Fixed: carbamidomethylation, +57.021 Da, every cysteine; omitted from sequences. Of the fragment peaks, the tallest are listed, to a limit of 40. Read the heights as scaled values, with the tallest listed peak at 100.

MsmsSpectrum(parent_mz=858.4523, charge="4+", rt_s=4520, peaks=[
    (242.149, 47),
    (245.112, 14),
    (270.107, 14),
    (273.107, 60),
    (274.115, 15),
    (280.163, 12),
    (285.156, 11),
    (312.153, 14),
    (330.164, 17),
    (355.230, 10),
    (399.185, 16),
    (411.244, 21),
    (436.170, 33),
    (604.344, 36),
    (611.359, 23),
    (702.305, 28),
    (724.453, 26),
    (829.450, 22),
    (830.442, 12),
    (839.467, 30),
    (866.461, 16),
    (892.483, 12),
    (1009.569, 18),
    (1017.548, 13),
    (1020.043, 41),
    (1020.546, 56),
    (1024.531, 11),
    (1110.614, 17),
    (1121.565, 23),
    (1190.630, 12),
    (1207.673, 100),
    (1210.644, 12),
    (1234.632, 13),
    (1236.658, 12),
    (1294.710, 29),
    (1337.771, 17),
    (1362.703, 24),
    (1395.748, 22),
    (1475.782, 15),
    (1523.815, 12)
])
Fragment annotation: 411.24 = y3 +VHR | 611.36 = y5 +TV | 724.45 = y6 +I | 242.15 = y6 3+ | 839.47 = y7 +D | 1009.57 = y9 +GL | 1110.61 = y10 +T | 1207.67 = y11 +P | 604.34 = y11 2+ | 1294.71 = y12 +S | 1395.75 = y13 +T | 1523.82 = y14 +Q | 330.16 = b3 +DIT | 1190.63 = y11-NH3 | 312.15 = b3-H2O | 399.19 = b4-H2O | 274.12 = internal-SW
Matches:
1. DITSWDDPDILLKNPALQTSPTGLDITVVHR (confidence 90%)
Intensity explained: 48% | Bonds covered: 11 of 30 | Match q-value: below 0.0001 | Source protein: PBP domain-containing protein (PTTT1_LOCUS46460, A0A8J9SEY6) | Location: 141-171 | Protein's organism: Phaeodactylum tricornutum | Neutral mass: 3429.780 Da

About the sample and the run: The biological material was derived from Phaeodactylum tricornutum. Conditions of this sample: material: cells. Enzymatic digestion was performed using trypsin. Mass spectrometer used: Q Exactive Plus.